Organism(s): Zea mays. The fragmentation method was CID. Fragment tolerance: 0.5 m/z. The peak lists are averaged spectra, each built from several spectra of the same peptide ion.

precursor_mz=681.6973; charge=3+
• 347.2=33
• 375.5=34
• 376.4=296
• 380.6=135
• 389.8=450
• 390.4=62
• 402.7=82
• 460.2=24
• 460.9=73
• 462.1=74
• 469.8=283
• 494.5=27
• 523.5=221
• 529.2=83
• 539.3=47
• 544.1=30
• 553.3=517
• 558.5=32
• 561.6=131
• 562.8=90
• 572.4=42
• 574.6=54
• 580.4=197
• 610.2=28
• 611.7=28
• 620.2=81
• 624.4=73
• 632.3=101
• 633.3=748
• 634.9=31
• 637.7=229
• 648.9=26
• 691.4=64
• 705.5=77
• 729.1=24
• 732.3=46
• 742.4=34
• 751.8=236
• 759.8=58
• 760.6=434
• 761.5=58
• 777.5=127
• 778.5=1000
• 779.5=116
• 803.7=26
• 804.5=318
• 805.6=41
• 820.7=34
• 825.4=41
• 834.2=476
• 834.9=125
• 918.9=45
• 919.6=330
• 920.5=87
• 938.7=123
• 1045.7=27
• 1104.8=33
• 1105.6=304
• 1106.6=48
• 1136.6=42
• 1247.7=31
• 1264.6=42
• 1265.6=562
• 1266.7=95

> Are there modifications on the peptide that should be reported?
Yes, it has a TMT 6/10/11-plex tag on the N-terminus, carbamidomethylation on C8 and a TMT 6/10/11-plex tag on K13.

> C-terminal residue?
Lysine, K.

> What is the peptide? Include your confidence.
[+229.1629]-TVQFVDWC[+57.0215]PTGFK[+229.1629]
Est. probability: 0.99
Runners-up: none found

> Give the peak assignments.
778.5 -> y5 | 633.3 -> b8^2 | 1265.6 -> b8 | 553.3 -> b7^2 | 834.2 -> b12^2 | 389.8 -> y5^2 | 760.6 -> b11^2 or y5-H2O | 919.6 -> b6 | 804.5 -> b5 | 1105.6 -> b7 | 376.4 -> y1 | 469.8 -> y6^2 | 751.8 -> b11-H2O^2 | 523.5 -> y2 | 580.4 -> y3 | 938.7 -> y6 | 779.5 -> y5+i | 1266.7 -> b8+i | 920.5 -> b6+i | 620.2 -> y8^2 | 705.5 -> b4 | 624.4 -> b8-H2O^2 | 805.6 -> b5+i | 558.5 -> b3 | 1247.7 -> b8-H2O